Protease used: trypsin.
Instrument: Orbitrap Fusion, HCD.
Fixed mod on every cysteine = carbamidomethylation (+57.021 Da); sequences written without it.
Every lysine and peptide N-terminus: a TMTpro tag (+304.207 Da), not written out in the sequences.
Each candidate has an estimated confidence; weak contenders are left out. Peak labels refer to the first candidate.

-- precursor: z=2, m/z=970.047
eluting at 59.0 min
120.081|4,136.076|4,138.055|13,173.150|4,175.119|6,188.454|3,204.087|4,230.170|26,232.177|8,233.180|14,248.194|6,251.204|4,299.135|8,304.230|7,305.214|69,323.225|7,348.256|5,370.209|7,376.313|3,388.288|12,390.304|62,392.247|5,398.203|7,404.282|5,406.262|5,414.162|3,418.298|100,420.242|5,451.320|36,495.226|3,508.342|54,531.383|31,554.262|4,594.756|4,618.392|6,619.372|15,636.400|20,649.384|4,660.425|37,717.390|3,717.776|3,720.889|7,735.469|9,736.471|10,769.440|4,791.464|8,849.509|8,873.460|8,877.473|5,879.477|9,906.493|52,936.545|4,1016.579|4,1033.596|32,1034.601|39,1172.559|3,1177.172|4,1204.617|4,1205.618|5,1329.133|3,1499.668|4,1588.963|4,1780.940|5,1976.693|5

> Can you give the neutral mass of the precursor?
The m/z less the proton mass (1.00728), all multiplied by 2, is 1938.079 Da.

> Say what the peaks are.
y1 +K at 451.320, y2 +G at 508.342, y3 +Q at 636.400, y4 +V at 735.469, y5 +N at 849.509, y6 +S at 936.545, y7 +P at 1033.596, b1 +I at 418.298, b2 +L at 531.383, b3 +E at 660.425, b4 +M at 791.464, b5 +D at 906.493, b8 +PSN at 1204.617, y3-H2O at 618.392, y3-NH3 at 619.372, y7-NH3 at 1016.579, a1 at 390.304, int PSN at 299.135, int PSNV at 398.203, int DPSN at 414.162, whole tag at 305.214, y7 M+1 at 1034.601, b8 M+1 at 1205.618

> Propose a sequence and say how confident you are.
ILEMDPSNVQGK [confident, 99%]

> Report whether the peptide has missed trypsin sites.
It has none.